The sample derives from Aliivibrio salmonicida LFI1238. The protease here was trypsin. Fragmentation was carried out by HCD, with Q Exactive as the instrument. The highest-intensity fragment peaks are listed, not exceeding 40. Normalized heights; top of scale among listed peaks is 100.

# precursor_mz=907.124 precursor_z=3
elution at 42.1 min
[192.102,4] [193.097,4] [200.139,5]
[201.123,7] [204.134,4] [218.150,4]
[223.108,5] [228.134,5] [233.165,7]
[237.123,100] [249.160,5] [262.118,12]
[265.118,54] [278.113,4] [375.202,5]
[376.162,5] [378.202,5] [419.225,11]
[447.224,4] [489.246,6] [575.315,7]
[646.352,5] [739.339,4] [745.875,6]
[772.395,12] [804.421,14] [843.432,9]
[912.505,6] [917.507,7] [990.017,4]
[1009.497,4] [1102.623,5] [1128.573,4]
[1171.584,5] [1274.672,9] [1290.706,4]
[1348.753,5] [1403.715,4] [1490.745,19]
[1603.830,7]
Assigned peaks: y2 = 218.150 | y4 = 419.225 | y6 = 575.315 | y7 = 646.352 | y9 = 804.421 | y10 = 917.507 | y11 = 1102.623 | y13 = 1274.672 | y14 = 1403.715 | y15 = 1490.745 | y15 2+ = 745.875 | y16 = 1603.830 | y22 2+ = 1171.584 | b2 = 265.118 | b3 = 378.202 | y2-H2O = 200.139 | y2-NH3 = 201.123 | b4-H2O = 447.224 | a2 = 237.123 | internal NL = 228.134 | internal NF = 262.118 | internal YN = 278.113 | internal FNL = 375.202 | internal NFN = 376.162 | internal NFNL = 489.246
Top hit: TYISYNFNLISEGDK[Carbamidomethyl]LGTAGVSNAK - 0.90
Calculated monoisotopic mass: 2718.3501 Da | Matched intensity: 79% | Cleavages seen: 13 of 24 | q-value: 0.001